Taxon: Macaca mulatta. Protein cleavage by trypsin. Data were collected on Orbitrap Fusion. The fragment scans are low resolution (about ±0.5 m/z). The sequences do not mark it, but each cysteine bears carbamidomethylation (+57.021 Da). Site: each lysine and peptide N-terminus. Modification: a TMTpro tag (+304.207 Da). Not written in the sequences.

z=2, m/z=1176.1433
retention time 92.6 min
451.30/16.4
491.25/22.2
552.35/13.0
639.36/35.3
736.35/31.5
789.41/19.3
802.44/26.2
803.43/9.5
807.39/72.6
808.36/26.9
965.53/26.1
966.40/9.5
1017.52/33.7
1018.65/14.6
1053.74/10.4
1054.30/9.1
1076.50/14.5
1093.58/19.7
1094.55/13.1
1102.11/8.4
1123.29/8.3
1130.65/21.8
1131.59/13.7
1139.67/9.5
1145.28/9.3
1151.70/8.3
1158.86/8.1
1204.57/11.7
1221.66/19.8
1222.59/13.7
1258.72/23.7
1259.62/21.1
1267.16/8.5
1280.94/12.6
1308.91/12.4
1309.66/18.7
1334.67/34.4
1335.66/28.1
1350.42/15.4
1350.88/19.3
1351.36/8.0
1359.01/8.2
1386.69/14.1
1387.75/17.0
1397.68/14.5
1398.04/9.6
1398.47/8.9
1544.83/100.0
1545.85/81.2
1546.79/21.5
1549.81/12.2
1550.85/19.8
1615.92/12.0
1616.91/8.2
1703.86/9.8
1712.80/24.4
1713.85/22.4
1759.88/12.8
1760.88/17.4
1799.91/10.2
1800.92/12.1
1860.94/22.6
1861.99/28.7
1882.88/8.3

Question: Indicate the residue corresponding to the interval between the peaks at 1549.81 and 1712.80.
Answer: The gap is 162.99, which matches tyrosine (Y), residue mass 163.06.

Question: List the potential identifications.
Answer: WTGSAPILQQYYSTK 0.99

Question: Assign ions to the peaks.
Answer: y1 = 451.30; b1 = 491.25; y2 = 552.35; y3 = 639.36; b4 = 736.35; b5-H2O = 789.41; y4 = 802.44; y4 M+1 = 803.43; b5 = 807.39; b5 M+1 = 808.36; y5 = 965.53; y5 M+1 = 966.40; b7 = 1017.52; b7 M+1 = 1018.65; y6-NH3 = 1076.50; y6 = 1093.58; y6 M+1 = 1094.55; b8 = 1130.65; b8 M+1 = 1131.59; y7-NH3 = 1204.57; y7 = 1221.66; y7 M+1 = 1222.59; b9 = 1258.72; b9 M+1 = 1259.62; y8 = 1334.67; y8 M+1 = 1335.66; b10 = 1386.69; y10 = 1544.83; y10 M+1 = 1545.85; b11 = 1549.81; y11 = 1615.92; y11 M+1 = 1616.91; b12 = 1712.80; b12 M+1 = 1713.85; y13 = 1759.88; b13 = 1799.91; b13 M+1 = 1800.92; y14 = 1860.94; y14 M+1 = 1861.99; b14-H2O = 1882.88

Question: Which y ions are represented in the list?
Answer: y1, y2, y3, y4, y5, y6, y7, y8, y10, y11, y13 and y14.

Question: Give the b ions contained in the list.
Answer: b1, b4, b5, b7, b8, b9, b10, b11, b12 and b13.